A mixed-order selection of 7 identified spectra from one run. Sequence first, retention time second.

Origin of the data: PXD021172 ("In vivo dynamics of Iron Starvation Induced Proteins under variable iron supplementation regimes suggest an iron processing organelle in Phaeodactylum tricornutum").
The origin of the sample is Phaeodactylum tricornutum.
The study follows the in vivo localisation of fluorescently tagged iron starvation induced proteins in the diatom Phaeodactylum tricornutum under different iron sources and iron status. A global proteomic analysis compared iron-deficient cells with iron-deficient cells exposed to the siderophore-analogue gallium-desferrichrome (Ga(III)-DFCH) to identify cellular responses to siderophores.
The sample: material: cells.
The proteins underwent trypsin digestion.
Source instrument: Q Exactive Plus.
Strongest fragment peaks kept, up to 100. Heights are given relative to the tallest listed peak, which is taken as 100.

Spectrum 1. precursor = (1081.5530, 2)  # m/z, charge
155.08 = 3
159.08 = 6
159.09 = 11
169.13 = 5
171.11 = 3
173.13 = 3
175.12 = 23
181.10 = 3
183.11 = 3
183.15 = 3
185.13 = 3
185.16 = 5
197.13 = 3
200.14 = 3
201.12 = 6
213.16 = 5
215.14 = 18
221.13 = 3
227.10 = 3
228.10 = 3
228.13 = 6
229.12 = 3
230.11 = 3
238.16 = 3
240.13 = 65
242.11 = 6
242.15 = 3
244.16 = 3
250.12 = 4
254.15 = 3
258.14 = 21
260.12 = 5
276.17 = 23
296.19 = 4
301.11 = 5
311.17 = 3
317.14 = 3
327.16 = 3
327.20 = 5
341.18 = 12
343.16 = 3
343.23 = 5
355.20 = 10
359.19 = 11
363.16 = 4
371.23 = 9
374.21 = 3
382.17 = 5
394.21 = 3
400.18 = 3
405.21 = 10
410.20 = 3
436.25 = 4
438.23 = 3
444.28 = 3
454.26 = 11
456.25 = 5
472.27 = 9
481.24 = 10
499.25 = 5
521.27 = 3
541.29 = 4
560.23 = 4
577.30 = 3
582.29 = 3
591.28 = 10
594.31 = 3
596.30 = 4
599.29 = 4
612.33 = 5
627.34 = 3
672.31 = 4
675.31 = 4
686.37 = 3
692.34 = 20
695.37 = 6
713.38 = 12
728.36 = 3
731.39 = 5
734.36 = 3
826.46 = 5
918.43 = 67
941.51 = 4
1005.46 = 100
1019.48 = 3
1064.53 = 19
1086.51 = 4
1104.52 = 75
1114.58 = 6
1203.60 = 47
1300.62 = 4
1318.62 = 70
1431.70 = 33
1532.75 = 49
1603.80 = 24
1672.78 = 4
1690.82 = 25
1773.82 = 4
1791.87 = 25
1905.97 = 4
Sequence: GTVITSATLDVVSPETWETR
Match probability: 99%
Identified fragments: 159.08: b2, 159.09: imm. W, 173.13: TV-CO internal, 175.12: y1, 183.11: TV-H2O internal, 185.16: VI-CO internal, 197.13: IT-H2O internal, 201.12: TV internal, 213.16: VI internal, 215.14: IT internal, 227.10: PE internal, 229.12: LD internal, 240.13: b3-H2O, 242.11: TSA-H2O internal, 258.14: b3, 260.12: TSA internal, 276.17: y2, 343.23: a4, 371.23: b4, 405.21: y3, 444.28: a5, 454.26: b5-H2O, 472.27: b5, 541.29: b6-H2O, 591.28: y4, 612.33: b7-H2O, 675.31: y5-NH3, 692.34: y5, 713.38: b8-H2O, 731.39: b8, 826.46: b9-H2O, 918.43: y7, 1005.46: y8, 1086.51: y9-H2O, 1104.52: y9, 1203.60: y10, 1300.62: y11-H2O, 1318.62: y11, 1431.70: y12, 1532.75: y13, 1603.80: y14, 1672.78: y15-H2O, 1690.82: y15, 1791.87: y16
Elution time: 66.4 minutes

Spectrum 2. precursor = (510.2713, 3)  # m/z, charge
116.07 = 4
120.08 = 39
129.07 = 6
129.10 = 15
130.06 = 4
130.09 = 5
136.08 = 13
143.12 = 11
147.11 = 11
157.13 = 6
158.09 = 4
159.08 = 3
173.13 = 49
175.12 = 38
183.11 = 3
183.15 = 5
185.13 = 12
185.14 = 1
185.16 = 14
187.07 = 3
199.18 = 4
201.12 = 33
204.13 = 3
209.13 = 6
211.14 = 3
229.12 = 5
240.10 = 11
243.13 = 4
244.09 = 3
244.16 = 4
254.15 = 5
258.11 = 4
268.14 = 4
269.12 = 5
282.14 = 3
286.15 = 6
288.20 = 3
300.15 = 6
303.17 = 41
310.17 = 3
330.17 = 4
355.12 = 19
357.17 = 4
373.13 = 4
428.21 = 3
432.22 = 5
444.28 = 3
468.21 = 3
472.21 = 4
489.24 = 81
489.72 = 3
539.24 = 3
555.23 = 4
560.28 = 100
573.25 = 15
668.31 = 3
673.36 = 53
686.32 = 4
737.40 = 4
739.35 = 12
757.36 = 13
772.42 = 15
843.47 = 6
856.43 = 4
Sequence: SLEQDLAVLAGEQR
Match probability: 99%
Identified fragments: 129.07: AG internal, 157.13: LA-CO internal, 158.09: y1-NH3, 159.08: GE-CO internal, 173.13: a2, 175.12: y1, 183.11: b2-H2O, 185.13: LA internal, 187.07: GE internal, 201.12: b2, 229.12: DL internal, 240.10: EQ-H2O internal, 243.13: LE internal, 244.09: QD internal, 258.11: EQ internal, 286.15: y2-NH3, 300.15: DLA internal, 303.17: y2, 330.17: b3, 355.12: EQD-H2O internal, 357.17: QDL internal, 373.13: EQD internal, 428.21: QDLA internal, 432.22: y3, 472.21: y4-NH3, 489.24: y4, 555.23: b5-H2O, 560.28: y5, 573.25: b5, 668.31: b6-H2O, 673.36: y6, 686.32: b6, 739.35: b7-H2O, 757.36: b7, 772.42: y7, 843.47: y8, 856.43: b8
Elution time: 64.3 minutes

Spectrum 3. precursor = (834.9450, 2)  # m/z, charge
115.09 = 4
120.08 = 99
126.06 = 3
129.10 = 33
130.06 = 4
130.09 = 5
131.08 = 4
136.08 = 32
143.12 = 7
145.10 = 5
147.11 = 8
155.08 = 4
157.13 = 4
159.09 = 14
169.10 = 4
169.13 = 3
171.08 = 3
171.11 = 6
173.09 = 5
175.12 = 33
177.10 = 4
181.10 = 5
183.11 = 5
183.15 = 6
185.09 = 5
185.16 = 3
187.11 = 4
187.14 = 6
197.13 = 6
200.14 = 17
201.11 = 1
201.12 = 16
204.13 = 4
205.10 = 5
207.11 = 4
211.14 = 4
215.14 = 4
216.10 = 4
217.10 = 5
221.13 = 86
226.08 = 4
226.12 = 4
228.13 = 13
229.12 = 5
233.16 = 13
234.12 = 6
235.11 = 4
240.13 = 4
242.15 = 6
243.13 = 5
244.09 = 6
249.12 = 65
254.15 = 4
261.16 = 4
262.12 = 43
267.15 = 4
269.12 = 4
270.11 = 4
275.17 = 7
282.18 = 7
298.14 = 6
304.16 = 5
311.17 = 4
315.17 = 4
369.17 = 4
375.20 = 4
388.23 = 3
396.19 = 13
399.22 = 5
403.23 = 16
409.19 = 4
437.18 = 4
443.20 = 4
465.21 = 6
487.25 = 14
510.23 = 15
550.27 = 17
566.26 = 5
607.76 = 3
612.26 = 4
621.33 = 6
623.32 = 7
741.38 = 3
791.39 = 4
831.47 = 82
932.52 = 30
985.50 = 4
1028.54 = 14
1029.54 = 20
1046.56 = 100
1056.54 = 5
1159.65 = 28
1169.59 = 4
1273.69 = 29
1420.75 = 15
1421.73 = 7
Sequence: TFFNINTPLAFVER
Match probability: 99%
Identified fragments: 120.08: imm. F, 175.12: y1, 183.15: PL-CO internal, 200.14: NI-CO internal, 201.12: VE-CO internal, 211.14: PL internal, 216.10: NT internal, 221.13: a2, 228.13: NI internal, 229.12: VE internal, 234.12: FN-CO internal, 249.12: b2, 262.12: FN internal, 282.18: PLA internal, 304.16: y2, 375.20: FNI internal, 396.19: b3, 403.23: y3, 409.19: FFN internal, 510.23: b4, 621.33: y5, 623.32: b5, 831.47: y7, 932.52: y8, 1028.54: y9-H2O, 1029.54: y9-NH3, 1046.56: y9, 1159.65: y10, 1273.69: y11, 1420.75: y12
Elution time: 76.3 minutes

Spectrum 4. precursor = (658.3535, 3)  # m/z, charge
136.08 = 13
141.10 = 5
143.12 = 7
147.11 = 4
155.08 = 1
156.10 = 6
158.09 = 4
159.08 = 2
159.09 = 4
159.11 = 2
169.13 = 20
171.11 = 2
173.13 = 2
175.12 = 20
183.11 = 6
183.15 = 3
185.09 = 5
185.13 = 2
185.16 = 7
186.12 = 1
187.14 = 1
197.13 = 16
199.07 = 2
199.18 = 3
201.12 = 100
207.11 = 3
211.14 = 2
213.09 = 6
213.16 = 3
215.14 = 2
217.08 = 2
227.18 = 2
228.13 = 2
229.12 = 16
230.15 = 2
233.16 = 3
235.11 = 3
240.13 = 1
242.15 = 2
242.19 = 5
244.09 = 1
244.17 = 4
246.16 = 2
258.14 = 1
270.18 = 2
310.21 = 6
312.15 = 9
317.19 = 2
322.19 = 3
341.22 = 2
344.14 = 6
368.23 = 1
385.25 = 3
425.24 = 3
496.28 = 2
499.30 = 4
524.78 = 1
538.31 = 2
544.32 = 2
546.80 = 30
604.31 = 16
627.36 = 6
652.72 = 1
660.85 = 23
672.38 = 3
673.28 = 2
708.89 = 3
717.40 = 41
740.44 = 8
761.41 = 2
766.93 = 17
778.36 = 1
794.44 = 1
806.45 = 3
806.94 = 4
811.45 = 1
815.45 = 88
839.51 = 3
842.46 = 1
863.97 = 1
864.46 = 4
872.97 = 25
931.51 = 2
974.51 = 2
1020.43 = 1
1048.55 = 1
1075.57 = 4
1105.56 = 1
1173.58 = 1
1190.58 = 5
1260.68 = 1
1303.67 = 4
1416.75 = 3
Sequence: DIDPVLLDTYRQNLAAR
Match probability: 99%
Identified fragments: 136.08: imm. Y, 158.09: y1-NH3, 169.13: PV-CO internal, 175.12: y1, 185.09: DP-CO internal, 185.13: LA internal, 185.16: VL-CO internal, 197.13: PV internal, 199.07: DT-H2O internal, 199.18: LL-CO internal, 201.12: a2, 213.09: DP internal, 213.16: VL internal, 217.08: DT internal, 227.18: LL internal, 228.13: NL internal, 229.12: b2, 246.16: y2, 310.21: PVL internal, 312.15: DPV internal, 317.19: y3, 344.14: b3, 425.24: IDPV internal, 544.32: y5, 546.80: y9(2+), 604.31: y10(2+), 660.85: y11(2+), 672.38: y6, 708.89: y12-NH3(2+), 717.40: y12(2+), 766.93: y13(2+), 806.45: y14-H2O(2+), 806.94: y14-NH3(2+), 811.45: y7-NH3, 815.45: y14(2+), 863.97: y15-H2O(2+), 872.97: y15(2+), 974.51: y8-NH3, 1075.57: y9-NH3, 1190.58: y10-NH3, 1303.67: y11-NH3, 1416.75: y12-NH3
Elution time: 58.7 minutes

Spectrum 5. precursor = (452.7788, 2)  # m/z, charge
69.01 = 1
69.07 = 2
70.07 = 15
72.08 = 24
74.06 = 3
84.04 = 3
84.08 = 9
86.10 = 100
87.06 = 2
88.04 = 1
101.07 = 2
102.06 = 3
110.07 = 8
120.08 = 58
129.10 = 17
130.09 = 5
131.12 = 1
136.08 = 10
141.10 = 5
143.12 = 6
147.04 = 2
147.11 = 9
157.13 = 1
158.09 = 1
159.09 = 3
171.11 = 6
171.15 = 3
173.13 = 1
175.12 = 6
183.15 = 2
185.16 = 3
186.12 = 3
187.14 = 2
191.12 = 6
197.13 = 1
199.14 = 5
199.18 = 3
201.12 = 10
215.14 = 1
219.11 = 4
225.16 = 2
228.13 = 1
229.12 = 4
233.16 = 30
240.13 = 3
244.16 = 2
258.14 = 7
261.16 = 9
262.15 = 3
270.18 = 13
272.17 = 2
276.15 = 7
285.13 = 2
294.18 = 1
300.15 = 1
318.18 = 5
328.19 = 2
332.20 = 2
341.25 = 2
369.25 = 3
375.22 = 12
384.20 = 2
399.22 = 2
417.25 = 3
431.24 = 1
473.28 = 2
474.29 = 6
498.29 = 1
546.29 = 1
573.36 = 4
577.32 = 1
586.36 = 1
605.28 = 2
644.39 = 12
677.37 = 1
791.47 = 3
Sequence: LFAVVVEK
Match probability: 99%
Identified fragments: 72.08: imm. V, 84.04: imm. E-H2O, 84.08: imm. K-NH3, 86.10: imm. L/I, 102.06: imm. E, 120.08: imm. F, 129.10: y1-H2O, 130.09: y1-NH3, 143.12: AV-CO internal, 147.11: y1, 171.11: AV internal, 171.15: VV-CO internal, 191.12: FA-CO internal, 199.14: VV internal, 201.12: VE-CO internal, 219.11: FA internal, 229.12: VE internal, 233.16: a2, 258.14: y2-H2O, 261.16: b2, 270.18: AVV internal, 276.15: y2, 318.18: FAV internal, 328.19: VVE internal, 332.20: b3, 369.25: AVVV internal, 375.22: y3, 417.25: FAVV internal, 474.29: y4, 573.36: y5, 644.39: y6, 791.47: y7
Elution time: 42.0 minutes

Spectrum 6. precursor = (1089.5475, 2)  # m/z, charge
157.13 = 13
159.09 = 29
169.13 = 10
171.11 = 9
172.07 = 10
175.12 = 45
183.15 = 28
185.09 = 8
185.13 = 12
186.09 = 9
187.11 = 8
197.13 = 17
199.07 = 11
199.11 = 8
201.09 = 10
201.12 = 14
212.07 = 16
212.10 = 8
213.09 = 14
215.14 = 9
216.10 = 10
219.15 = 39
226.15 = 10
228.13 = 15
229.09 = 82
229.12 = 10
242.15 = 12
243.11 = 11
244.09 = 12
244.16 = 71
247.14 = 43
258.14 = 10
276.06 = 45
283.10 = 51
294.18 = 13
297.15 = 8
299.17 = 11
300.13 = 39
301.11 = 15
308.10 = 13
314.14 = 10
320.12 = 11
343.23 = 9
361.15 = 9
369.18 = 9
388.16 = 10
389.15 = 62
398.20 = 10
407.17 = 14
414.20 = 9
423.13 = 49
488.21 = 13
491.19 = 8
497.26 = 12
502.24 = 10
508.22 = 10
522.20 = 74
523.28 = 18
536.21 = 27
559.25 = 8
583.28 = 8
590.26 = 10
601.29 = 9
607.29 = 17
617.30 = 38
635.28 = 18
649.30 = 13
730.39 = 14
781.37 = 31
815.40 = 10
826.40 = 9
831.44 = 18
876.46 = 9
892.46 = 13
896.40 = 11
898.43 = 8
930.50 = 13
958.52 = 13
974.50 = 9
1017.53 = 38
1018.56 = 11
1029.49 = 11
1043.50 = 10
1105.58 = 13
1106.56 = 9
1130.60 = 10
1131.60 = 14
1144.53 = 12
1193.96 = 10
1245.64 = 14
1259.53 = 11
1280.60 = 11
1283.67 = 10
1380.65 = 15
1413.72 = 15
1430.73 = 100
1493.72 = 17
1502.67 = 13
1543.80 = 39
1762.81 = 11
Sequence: VFC(+57.02)DILGQDLSVTLNC(+57.02)VPK
Match probability: 99%
Identified fragments: 219.15: a2, 226.15: y2-H2O, 244.16: y2, 247.14: b2, 299.17: LGQ internal, 301.11: GQD internal, 343.23: y3, 389.15: C(+57.02)DI internal, 407.17: b3, 423.13: FC(+57.02)D internal, 522.20: b4, 536.21: FC(+57.02)DI internal, 607.29: a5, 617.30: y5, 635.28: b5, 730.39: y6, 831.44: y7, 930.50: y8, 1017.53: y9, 1144.53: b10-NH3, 1245.64: y11, 1413.72: y13-NH3, 1430.73: y13, 1543.80: y14
Elution time: 75.9 minutes

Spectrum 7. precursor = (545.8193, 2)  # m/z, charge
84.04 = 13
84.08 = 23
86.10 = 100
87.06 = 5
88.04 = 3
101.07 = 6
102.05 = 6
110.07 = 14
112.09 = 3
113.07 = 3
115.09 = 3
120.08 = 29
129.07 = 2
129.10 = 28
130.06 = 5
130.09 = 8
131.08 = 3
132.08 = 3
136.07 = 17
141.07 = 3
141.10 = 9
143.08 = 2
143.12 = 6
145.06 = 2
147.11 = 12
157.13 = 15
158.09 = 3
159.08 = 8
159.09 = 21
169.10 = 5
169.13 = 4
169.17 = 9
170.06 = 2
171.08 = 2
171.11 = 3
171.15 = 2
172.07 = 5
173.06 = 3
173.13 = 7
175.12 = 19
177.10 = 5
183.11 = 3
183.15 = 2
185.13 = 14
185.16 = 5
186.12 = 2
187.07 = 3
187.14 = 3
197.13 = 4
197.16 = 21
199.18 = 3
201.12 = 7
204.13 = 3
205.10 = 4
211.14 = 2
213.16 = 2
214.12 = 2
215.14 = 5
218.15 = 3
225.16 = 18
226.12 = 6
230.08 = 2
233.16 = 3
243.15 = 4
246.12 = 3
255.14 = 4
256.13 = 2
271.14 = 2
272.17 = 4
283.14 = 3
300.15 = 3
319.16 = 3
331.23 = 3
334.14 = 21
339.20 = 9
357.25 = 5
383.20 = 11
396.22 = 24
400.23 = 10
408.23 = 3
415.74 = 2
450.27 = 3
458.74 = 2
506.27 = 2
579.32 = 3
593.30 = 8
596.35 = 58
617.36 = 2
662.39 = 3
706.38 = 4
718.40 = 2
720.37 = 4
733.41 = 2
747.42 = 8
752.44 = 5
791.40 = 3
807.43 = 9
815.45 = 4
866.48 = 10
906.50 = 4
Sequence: ALVTLSAYPR
Match probability: 99%
Identified fragments: 86.10: imm. L/I, 112.09: imm. R-NH3, 136.07: imm. Y, 157.13: a2, 158.09: y1-NH3, 175.12: y1, 185.13: b2, 255.14: y2-NH3, 272.17: y2, 506.27: y4, 593.30: y5, 706.38: y6, 807.43: y7, 906.50: y8
Elution time: 43.4 minutes